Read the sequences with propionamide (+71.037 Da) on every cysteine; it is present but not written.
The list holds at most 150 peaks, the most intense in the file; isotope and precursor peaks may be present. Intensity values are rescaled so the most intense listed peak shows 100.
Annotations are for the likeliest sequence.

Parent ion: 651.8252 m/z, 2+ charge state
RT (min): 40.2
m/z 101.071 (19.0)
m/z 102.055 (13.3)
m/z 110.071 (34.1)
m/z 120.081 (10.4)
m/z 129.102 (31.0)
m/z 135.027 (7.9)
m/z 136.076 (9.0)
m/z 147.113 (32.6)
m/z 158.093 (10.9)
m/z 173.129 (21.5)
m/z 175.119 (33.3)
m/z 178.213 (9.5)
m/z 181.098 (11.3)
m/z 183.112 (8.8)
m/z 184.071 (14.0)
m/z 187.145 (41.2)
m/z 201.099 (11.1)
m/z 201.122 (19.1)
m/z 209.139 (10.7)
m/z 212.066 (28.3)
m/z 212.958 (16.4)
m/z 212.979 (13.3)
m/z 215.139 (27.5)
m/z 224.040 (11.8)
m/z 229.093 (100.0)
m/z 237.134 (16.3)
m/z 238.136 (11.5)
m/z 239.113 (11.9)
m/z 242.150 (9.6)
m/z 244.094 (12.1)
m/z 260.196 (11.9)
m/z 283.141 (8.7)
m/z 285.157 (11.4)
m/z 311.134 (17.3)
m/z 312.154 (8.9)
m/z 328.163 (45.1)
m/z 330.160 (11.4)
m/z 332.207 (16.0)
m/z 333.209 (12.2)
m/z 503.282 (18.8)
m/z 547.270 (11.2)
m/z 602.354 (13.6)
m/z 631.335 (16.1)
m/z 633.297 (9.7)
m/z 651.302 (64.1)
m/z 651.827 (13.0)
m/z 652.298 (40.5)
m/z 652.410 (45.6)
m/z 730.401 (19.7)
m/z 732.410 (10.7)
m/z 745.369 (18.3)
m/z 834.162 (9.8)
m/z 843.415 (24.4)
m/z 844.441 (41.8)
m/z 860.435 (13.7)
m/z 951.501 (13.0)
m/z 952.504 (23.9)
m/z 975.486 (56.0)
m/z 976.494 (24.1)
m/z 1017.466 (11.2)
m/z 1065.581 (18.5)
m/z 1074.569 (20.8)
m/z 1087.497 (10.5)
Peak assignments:
m/z 147.113: y_1 +K
m/z 260.196: y_2 +L
m/z 503.282: y_4 +NE
m/z 602.354: y_5 +V
m/z 730.401: y_6 +Q
m/z 844.441: y_7 +N
m/z 975.486: y_8 +M
m/z 1074.569: y_9 +V
m/z 229.093: b_2 +NN
m/z 328.163: b_3 +V
m/z 129.102: y_1-H2O
m/z 212.066: b_2-NH3
m/z 311.134: b_3-NH3
m/z 201.099: a_2
m/z 651.827: p++
m/z 101.071: immonium Q
m/z 102.055: immonium E
m/z 976.494: y_8 13C
Call: NNVMNQVNELK, 0.99
Chemical formula: C53H91N17O19S | Error: -3.0 ppm | Intensity explained: 40% | Order not fixed by the main ion series: N8-E9

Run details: Organism(s): Bos taurus. Sample conditions: strain: German Holstein; material: kidney cortex and medulla; medium: total mixed ration, 15% crude protein. Protein digestion was performed with trypsin. The measurements were made on Q Exactive HF.